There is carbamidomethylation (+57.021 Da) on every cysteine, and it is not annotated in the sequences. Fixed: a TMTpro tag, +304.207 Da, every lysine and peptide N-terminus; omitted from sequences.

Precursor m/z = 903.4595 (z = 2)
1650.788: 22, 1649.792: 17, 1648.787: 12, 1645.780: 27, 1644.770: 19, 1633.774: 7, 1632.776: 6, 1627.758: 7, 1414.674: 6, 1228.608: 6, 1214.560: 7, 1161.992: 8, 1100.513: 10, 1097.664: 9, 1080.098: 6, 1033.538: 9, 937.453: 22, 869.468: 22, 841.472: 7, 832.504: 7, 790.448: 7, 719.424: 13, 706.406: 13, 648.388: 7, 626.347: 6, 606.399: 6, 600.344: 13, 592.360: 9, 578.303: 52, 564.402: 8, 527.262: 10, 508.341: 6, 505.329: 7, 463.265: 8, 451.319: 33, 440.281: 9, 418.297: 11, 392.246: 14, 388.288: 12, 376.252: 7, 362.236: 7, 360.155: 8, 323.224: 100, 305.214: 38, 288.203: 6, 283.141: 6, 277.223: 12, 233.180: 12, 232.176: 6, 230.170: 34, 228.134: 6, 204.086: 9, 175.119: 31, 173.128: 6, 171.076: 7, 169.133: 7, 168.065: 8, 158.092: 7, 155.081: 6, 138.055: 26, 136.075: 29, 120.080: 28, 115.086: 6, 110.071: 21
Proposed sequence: SLSNYPFDFQGAR (confidence 99%)
Modifications: only the fixed ones | Calculated mass: 1804.9069 Da | Matched intensity: 35% | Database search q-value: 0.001 | Protein match: Ectonucleoside triphosphate diphosphohydrolase 1 (ENTPD1, P49961) | Organism: Homo sapiens | Residues whose order the peaks leave open: P6-D8, F9-A12
Assigned peaks: 175.119 (y(1)), 578.303 (y(5)), 937.453 (y(8)), 1100.513 (y(9)), 1214.560 (y(10)), 1414.674 (y(12)), 392.246 (b(1)), 505.329 (b(2)), 592.360 (b(3)), 706.406 (b(4)), 869.468 (b(5)), 1228.608 (b(8)), 158.092 (y(1)-NH3), 841.472 (a(5)), 360.155 (int(PFD)), 120.080 (Imm-F), 136.075 (Imm-Y), 305.214 (tag ion)

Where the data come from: The biological material was derived from Homo sapiens. Protein digestion was performed with trypsin. How were the spectra acquired? On Orbitrap Exploris 480, using HCD.